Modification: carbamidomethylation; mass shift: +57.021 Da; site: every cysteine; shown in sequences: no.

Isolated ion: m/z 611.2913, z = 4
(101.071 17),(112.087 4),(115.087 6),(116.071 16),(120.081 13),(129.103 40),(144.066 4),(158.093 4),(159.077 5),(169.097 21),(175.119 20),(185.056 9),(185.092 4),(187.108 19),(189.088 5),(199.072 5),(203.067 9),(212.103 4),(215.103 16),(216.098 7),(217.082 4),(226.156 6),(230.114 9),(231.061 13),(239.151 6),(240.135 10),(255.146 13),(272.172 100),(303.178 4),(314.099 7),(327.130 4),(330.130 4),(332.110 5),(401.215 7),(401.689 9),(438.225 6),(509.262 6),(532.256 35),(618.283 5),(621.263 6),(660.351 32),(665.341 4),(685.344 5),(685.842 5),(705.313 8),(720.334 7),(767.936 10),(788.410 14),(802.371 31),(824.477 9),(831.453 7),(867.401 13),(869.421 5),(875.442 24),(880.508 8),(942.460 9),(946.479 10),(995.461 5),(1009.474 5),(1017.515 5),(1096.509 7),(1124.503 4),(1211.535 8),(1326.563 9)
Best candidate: VDDTQFVRFDSDAASQKMEPR
Estimated probability: 99%
Theoretical neutral mass: 2441.1281 Da; Mass error: +3.3 ppm; Bond coverage: 12 of 20; Order not fixed by the main ion series: V1-D2, T4-Q5, F6-D12
Fragment ions: {"101.071": "imm. Q", "112.087": "imm. R-17", "120.081": "imm. F", "158.093": "y1-17", "159.077": "internal-AS", "175.119": "y1", "185.056": "internal-DS-18", "187.108": "a2", "189.088": "internal-DT-28", "199.072": "internal-DT-18", "203.067": "internal-DS", "212.103": "internal-TQ-18", "215.103": "b2", "216.098": "internal-SQ", "217.082": "internal-DT", "230.114": "internal-TQ", "231.061": "internal-DD", "255.146": "y2-17", "272.172": "y2", "314.099": "internal-DDT-18", "330.130": "b3", "332.110": "internal-DDT", "401.215": "y3", "438.225": "y7^2", "509.262": "y9^2", "532.256": "y4", "660.351": "y5", "788.410": "y6", "875.442": "y7", "942.460": "y16^2", "946.479": "y8", "1017.515": "y9"}

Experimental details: Source organism: Homo sapiens. MS2 fragmentation method: HCD.